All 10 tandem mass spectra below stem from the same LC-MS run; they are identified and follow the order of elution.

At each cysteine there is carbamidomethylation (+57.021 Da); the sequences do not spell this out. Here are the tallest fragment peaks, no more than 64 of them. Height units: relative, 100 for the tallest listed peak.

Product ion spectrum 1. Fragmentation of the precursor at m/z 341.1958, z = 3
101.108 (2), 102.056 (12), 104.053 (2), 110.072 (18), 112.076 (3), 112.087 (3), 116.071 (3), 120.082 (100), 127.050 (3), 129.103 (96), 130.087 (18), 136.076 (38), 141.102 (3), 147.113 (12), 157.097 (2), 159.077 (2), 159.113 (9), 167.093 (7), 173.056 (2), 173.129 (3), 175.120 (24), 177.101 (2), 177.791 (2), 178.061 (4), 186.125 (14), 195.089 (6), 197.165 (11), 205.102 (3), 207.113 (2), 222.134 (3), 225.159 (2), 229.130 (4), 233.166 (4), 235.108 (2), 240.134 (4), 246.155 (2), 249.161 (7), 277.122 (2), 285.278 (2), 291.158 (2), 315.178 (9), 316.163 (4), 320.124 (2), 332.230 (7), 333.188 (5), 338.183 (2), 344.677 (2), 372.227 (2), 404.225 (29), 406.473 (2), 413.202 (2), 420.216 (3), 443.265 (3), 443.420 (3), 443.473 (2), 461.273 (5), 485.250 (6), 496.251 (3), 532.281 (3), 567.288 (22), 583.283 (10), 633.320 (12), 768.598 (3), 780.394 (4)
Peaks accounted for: 147.11 -> y1, 332.23 -> y3, 461.27 -> y4, 633.32 -> y6, 780.39 -> y7, 129.10 -> y1-H2O, 130.09 -> y1-NH3, 443.27 -> y4-H2O, 222.13 -> y4-H2O^2+, 225.16 -> b2-NH3, 372.23 -> b3-NH3, 186.13 -> b3-H2O^2+, 101.11 -> a1, 320.12 -> internal FGD, 102.06 -> Imm-E, 120.08 -> Imm-F
Rank 1: KIFGDEGKK, 98%
Modifications: none
Mass error: +5.1 ppm

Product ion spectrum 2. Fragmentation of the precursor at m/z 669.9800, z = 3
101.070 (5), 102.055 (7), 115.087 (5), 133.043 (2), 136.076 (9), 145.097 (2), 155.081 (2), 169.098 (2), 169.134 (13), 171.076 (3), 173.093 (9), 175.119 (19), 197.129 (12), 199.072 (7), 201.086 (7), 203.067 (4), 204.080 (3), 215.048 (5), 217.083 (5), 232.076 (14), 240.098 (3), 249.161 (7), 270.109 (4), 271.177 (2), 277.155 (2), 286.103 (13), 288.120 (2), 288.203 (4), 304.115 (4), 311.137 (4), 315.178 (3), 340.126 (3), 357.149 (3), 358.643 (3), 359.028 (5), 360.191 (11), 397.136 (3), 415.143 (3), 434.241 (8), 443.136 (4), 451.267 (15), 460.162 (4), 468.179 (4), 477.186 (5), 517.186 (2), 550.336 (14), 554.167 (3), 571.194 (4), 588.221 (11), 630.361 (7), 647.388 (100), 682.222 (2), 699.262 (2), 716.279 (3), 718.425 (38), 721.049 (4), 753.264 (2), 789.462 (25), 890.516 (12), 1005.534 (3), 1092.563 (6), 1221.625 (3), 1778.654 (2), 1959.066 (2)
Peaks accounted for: 175.12 -> y1, 288.20 -> y2, 451.27 -> y3, 550.34 -> y4, 647.39 -> y5, 718.43 -> y6, 789.46 -> y7, 890.52 -> y8, 1005.53 -> y9, 1092.56 -> y10, 232.08 -> b2, 460.16 -> b4, 588.22 -> b5, 716.28 -> b6, 271.18 -> y2-NH3, 434.24 -> y3-NH3, 630.36 -> y5-NH3, 443.14 -> b4-NH3, 571.19 -> b5-NH3, 204.08 -> a2, 145.10 -> internal TA-CO, 155.08 -> internal TA-H2O, 169.10 -> internal AP, 169.13 -> internal PV-CO, 173.09 -> internal TA, 197.13 -> internal PV, 199.07 -> internal ES-H2O, 201.09 -> internal AE, 203.07 -> internal SD, 217.08 -> internal ES, 249.16 -> internal YI-CO, 270.11 -> internal AES-H2O, 277.16 -> internal YI, 286.10 -> internal SDT-H2O, 288.12 -> internal AES, 304.12 -> internal SDT, 360.19 -> internal PVY, 517.19 -> internal CNNQ, 101.07 -> Imm-Q, 102.06 -> Imm-E, 133.04 -> Imm-C(cam), 136.08 -> Imm-Y
Rank 1: ACNNQQAESDTAAPVYIR, 99%
Modifications: only the fixed ones
Mass error: +3.3 ppm

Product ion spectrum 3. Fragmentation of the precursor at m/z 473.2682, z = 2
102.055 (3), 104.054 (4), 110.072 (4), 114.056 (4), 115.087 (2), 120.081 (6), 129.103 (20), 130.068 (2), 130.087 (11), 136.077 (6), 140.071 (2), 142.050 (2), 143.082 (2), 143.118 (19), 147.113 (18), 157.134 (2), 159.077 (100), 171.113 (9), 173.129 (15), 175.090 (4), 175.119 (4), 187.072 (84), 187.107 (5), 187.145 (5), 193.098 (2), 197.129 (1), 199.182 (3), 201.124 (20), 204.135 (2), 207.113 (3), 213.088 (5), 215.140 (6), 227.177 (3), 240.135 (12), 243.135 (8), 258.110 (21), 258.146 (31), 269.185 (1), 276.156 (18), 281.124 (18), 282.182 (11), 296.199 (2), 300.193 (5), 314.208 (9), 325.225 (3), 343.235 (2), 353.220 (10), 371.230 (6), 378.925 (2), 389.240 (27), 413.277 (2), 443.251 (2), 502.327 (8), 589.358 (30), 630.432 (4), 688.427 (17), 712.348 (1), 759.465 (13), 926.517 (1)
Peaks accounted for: 147.11 -> y1, 276.16 -> y2, 389.24 -> y3, 502.33 -> y4, 589.36 -> y5, 688.43 -> y6, 759.47 -> y7, 187.07 -> b2, 258.11 -> b3, 129.10 -> y1-H2O, 130.09 -> y1-NH3, 258.15 -> y2-H2O, 371.23 -> y3-H2O, 159.08 -> a2, 115.09 -> internal AA-CO, 143.08 -> internal AA, 143.12 -> internal AV-CO, 171.11 -> internal AV, 173.13 -> internal SI-CO, 187.11 -> internal VS, 199.18 -> internal IL-CO, 201.12 -> internal SI, 215.14 -> internal LE-CO, 227.18 -> internal IL, 243.14 -> internal LE, 282.18 -> internal VSI-H2O, 296.20 -> internal SIL-H2O, 300.19 -> internal VSI, 314.21 -> internal SIL, 413.28 -> internal VSIL, 443.25 -> internal SILE, 102.06 -> Imm-E
Rank 1: DAAVSILEK, 99%
Modifications: none
Mass error: +4.2 ppm

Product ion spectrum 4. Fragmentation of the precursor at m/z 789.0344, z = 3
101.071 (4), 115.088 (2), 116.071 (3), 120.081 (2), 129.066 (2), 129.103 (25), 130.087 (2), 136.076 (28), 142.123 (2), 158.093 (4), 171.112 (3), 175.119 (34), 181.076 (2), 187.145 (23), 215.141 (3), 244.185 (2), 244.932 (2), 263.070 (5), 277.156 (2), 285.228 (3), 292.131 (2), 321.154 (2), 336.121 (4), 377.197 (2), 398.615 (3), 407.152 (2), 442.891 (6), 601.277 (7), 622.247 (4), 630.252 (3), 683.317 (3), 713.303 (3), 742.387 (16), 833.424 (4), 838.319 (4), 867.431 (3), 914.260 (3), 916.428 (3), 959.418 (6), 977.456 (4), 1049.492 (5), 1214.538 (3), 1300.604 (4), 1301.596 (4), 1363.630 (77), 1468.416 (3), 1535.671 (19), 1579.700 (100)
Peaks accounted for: 175.12 -> y1, 377.20 -> y3, 833.42 -> y7, 1049.49 -> y9, 215.14 -> b2, 959.42 -> b18^2+, 158.09 -> y1-NH3, 622.25 -> b5-H2O, 977.46 -> b10-H2O, 187.15 -> a2, 336.12 -> internal DYG, 407.15 -> internal DYGA, 101.07 -> Imm-Q, 136.08 -> Imm-Y
Rank 1: TIM(ox)DYGAVAGASYTDEQKAAMR, 90%
Modifications: oxidation on M3
Mass error: +3.7 ppm

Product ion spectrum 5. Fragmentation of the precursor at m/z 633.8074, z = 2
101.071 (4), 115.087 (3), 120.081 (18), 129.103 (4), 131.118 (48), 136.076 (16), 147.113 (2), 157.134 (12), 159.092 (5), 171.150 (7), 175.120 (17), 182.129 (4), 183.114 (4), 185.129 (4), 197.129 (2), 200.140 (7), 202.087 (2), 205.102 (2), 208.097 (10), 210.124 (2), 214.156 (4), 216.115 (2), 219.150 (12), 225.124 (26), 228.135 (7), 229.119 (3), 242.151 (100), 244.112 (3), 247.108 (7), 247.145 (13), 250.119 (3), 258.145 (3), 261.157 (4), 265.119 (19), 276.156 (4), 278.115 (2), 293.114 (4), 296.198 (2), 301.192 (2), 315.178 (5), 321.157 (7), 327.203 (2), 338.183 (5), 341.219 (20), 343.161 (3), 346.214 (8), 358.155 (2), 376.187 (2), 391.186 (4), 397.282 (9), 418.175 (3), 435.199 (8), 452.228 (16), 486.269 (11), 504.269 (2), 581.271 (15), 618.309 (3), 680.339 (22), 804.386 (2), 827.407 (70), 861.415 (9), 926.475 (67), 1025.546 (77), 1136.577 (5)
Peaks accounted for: 147.11 -> y1, 276.16 -> y2, 391.19 -> y3, 504.27 -> y4, 618.31 -> y5, 804.39 -> y6, 861.42 -> y7, 293.11 -> b2, 129.10 -> y1-H2O, 258.15 -> y2-H2O, 265.12 -> a2, 136.08 -> Imm-Y, 159.09 -> Imm-W
Rank 1: EYIGWNLDEK, 90%
Modifications: none
Mass error: +5.9 ppm
Probably co-isolated: LQVVFVENYR, charge 2, m/z 633.85; its peaks: 175.12 -> y1, 242.15 -> b2, 338.18 -> y2, 341.22 -> b3, 452.23 -> y3, 581.27 -> y4, 680.34 -> y5, 827.41 -> y6, 926.48 -> y7, 1025.55 -> y8

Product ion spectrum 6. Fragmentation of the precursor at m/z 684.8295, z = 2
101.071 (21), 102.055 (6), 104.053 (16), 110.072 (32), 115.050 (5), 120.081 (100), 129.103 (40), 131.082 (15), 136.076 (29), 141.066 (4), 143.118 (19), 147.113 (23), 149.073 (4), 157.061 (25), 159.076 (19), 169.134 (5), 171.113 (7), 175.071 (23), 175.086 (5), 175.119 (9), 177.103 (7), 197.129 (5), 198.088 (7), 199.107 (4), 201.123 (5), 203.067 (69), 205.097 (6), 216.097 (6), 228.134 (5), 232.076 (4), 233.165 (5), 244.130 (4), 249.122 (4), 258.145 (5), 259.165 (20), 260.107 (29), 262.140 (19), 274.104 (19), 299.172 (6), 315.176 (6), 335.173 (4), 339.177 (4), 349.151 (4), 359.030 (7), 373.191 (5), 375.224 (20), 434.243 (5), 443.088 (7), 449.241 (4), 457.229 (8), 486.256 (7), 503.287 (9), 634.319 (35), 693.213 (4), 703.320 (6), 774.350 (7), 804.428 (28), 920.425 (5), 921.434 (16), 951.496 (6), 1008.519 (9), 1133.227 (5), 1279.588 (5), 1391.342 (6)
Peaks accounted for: 147.11 -> y1, 262.14 -> y2, 375.22 -> y3, 503.29 -> y4, 634.32 -> y5, 804.43 -> y7, 951.50 -> y8, 1008.52 -> y9, 203.07 -> b2, 274.10 -> b3, 129.10 -> y1-H2O, 244.13 -> y2-H2O, 486.26 -> y4-NH3, 175.07 -> a2, 131.08 -> internal AS-CO, 141.07 -> internal AS-H2O, 143.12 -> internal GI-CO, 159.08 -> internal AS, 171.11 -> internal GI, 177.10 -> internal GF-CO, 198.09 -> internal ASG-H2O, 205.10 -> internal GF, 216.10 -> internal ASG, 260.11 -> internal MQ, 349.15 -> internal SGFG, 373.19 -> internal IMQ, 101.07 -> Imm-Q, 104.05 -> Imm-M, 120.08 -> Imm-F
Rank 1: SDASGFGIMQIDK, 99%
Modifications: none
Mass error: +3.9 ppm

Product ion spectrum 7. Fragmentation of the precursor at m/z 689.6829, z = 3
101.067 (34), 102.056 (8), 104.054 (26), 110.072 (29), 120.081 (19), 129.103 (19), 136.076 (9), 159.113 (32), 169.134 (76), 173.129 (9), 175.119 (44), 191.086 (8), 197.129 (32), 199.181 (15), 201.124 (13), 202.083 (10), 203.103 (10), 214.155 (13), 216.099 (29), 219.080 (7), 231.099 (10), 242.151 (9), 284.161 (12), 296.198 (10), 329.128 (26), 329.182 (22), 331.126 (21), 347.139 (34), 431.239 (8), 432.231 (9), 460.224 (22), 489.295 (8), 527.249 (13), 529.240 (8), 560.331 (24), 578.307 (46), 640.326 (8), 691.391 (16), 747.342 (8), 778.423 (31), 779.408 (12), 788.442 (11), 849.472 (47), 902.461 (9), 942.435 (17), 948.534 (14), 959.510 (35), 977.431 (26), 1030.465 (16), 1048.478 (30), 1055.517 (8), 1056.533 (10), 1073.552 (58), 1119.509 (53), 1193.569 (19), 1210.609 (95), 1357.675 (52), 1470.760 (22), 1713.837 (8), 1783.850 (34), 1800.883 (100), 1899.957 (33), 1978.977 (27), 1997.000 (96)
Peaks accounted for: 175.12 -> y1, 431.24 -> y4, 578.31 -> y5, 691.39 -> y6, 778.42 -> y7, 948.53 -> y9, 231.10 -> b2, 977.43 -> b8, 1048.48 -> b9, 1119.51 -> b10, 1030.47 -> b9-H2O, 203.10 -> a2, 242.15 -> internal AAV, 329.18 -> internal AVAS, 102.06 -> Imm-E, 120.08 -> Imm-F
Rank 1: TEAERFDQAAVASIFQAGR, 99%
Modifications: none
Mass error: +4.2 ppm
Probably co-isolated: MSQLISVPVSNELFHNGNVEAWKR, charge 4, m/z 689.61; its peaks: 219.08 -> b2, 347.14 -> b3, 460.22 -> b4, 489.30 -> y3, 560.33 -> y4, 788.44 -> y6, 959.51 -> y8, 1073.55 -> y9, 1210.61 -> y10, 1357.68 -> y11, 1470.76 -> y12, 1800.88 -> y15, 1899.96 -> y16, 1997.00 -> y17

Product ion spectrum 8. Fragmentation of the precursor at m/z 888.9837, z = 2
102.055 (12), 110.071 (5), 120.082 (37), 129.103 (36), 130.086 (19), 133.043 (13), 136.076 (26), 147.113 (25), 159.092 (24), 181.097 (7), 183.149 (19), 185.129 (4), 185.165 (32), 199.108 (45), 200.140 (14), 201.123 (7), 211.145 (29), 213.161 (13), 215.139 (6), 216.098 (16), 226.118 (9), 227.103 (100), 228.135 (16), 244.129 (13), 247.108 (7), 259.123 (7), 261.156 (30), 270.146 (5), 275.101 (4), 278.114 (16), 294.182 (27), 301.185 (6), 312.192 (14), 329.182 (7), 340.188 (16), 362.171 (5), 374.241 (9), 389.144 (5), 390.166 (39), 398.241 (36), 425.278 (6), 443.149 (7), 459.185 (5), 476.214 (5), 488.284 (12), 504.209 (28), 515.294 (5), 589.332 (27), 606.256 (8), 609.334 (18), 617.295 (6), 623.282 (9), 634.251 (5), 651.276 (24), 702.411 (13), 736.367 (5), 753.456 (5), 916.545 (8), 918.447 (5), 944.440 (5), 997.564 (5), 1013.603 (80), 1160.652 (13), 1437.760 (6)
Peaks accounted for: 147.11 -> y1, 261.16 -> y2, 374.24 -> y3, 488.28 -> y4, 589.33 -> y5, 702.41 -> y6, 916.55 -> y8, 1013.60 -> y9, 1437.76 -> y12, 211.15 -> b2, 340.19 -> b3, 617.30 -> b5, 129.10 -> y1-H2O, 130.09 -> y1-NH3, 244.13 -> y2-NH3, 183.15 -> a2, 312.19 -> a3, 329.18 -> internal LTN, 390.17 -> internal PEY, 425.28 -> internal PTLL, 504.21 -> internal PEYN, 651.28 -> internal PEYNF, 102.06 -> Imm-E, 120.08 -> Imm-F, 136.08 -> Imm-Y
Rank 1: IPEYNFPTLLTNLNK, 99%
Modifications: none
Mass error: +4.0 ppm

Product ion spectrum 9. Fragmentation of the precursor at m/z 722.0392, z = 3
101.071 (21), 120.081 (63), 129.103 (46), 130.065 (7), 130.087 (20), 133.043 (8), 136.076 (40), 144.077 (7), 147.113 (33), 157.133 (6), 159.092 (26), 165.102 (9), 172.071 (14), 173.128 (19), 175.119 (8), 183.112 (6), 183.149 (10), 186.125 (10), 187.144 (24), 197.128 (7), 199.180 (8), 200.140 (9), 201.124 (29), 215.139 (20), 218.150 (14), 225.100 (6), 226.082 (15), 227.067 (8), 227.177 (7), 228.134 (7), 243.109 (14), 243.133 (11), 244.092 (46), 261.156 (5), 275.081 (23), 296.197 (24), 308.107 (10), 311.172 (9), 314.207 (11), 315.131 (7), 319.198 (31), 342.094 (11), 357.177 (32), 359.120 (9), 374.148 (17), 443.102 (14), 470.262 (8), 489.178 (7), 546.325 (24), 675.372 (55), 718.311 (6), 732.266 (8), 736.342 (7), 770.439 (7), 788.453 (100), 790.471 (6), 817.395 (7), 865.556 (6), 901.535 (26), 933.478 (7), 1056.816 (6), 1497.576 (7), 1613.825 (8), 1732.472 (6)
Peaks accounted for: 147.11 -> y1, 218.15 -> y2, 319.20 -> y3, 546.33 -> y5, 675.37 -> y6, 788.45 -> y7, 901.54 -> y8, 201.12 -> b2, 314.21 -> b3, 129.10 -> y1-H2O, 130.09 -> y1-NH3, 200.14 -> y2-H2O, 770.44 -> y7-H2O, 183.11 -> b2-H2O, 296.20 -> b3-H2O, 817.40 -> b7-NH3, 173.13 -> a2, 187.14 -> internal LT-CO, 197.13 -> internal LT-H2O, 199.18 -> internal II-CO, 215.14 -> internal LT, 227.18 -> internal II, 228.13 -> internal NL, 243.13 -> internal IE, 244.09 -> internal DQ, 275.08 -> internal CN, 308.11 -> internal FC, 315.13 -> internal QDA, 357.18 -> internal IEN, 359.12 -> internal DQD, 374.15 -> internal CNV, 470.26 -> internal IIEN, 489.18 -> internal CNVD, 101.07 -> Imm-Q, 120.08 -> Imm-F, 133.04 -> Imm-C(cam)
Rank 1: LSLFCNVDQDAIIENLTAK, 99%
Modifications: only the fixed ones
Mass error: +3.5 ppm

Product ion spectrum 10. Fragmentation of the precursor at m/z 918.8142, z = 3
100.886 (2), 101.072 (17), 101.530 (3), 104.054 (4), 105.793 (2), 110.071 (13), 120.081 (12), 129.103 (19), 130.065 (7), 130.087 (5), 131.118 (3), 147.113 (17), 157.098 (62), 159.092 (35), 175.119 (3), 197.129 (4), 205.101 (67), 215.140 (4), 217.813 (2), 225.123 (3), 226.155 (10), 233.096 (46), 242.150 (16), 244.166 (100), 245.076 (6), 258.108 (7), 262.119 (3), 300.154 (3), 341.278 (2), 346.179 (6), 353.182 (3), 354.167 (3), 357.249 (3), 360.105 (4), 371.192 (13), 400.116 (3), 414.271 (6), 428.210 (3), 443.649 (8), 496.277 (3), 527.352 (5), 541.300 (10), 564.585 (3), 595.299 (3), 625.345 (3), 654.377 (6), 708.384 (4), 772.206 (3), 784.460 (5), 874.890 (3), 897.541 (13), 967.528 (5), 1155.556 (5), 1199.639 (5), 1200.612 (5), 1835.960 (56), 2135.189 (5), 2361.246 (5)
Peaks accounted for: 147.11 -> y1, 244.17 -> y2, 357.25 -> y3, 414.27 -> y4, 527.35 -> y5, 784.46 -> y7, 897.54 -> y8, 233.10 -> b2, 346.18 -> b3, 1199.64 -> b10, 129.10 -> y1-H2O, 130.09 -> y1-NH3, 226.16 -> y2-H2O, 205.10 -> a2, 197.13 -> internal TL-H2O, 215.14 -> internal TL, 242.15 -> internal LQ, 245.08 -> internal DE, 258.11 -> internal QE, 262.12 -> internal FN, 300.15 -> internal ELG, 353.18 -> internal LQE-H2O, 360.11 -> internal DDE, 371.19 -> internal LQE, 101.07 -> Imm-Q, 104.05 -> Imm-M, 110.07 -> Imm-H, 120.08 -> Imm-F, 159.09 -> Imm-W
Rank 1: TMLFNIHTLQWDDEILQELGIPK, 90%
Modifications: none
Mass error: +4.0 ppm

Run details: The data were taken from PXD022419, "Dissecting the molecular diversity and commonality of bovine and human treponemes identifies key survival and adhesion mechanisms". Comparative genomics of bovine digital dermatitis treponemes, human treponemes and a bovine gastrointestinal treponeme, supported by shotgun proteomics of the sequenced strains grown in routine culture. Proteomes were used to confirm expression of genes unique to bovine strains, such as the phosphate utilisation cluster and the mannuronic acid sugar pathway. Recorded for this sample: material: cell pellet. The protease here was trypsin. The mass spectrometer used for acquisition was Q Exactive.